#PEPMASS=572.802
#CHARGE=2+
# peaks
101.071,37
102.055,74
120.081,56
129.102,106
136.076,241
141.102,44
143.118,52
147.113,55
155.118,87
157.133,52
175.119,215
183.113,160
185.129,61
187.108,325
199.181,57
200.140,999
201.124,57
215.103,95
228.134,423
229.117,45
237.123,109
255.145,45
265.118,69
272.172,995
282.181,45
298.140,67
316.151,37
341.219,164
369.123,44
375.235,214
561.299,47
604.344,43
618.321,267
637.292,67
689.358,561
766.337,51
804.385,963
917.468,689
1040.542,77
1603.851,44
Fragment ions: y1 +R 175.119 | y3 +SL 375.235 | y5 +AD 561.299 | y6 +G 618.321 | y7 +A 689.358 | y8 +D 804.385 | y9 +I 917.468 | b2 +NL 228.134 | b3 +I 341.219 | a2 200.140 | internal SL-H2O 183.113 | internal SL 201.124 | internal ID 229.117 | internal DSL-H2O 298.140 | internal DSL 316.151
Peptide: NLIDAGADSLR
Match probability: 99%
Molecular formula: C47H81N15O18
Intensity explained: 63%
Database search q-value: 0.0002
Protein match: Inosine-5'-monophosphate dehydrogenase (P50098)
Protein positions: 306-316
Protein's organism: Trypanosoma brucei

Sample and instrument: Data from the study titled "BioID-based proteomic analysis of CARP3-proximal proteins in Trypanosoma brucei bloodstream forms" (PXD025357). Material from Trypanosoma brucei was analysed. Conditions of this sample: material: cells; time: bloodstream form. Cleavage enzyme: trypsin. Spectra were acquired on Q Exactive. These are deconvoluted peaks, so an ion of higher charge, the precursor included, can appear at its 1+ m/z.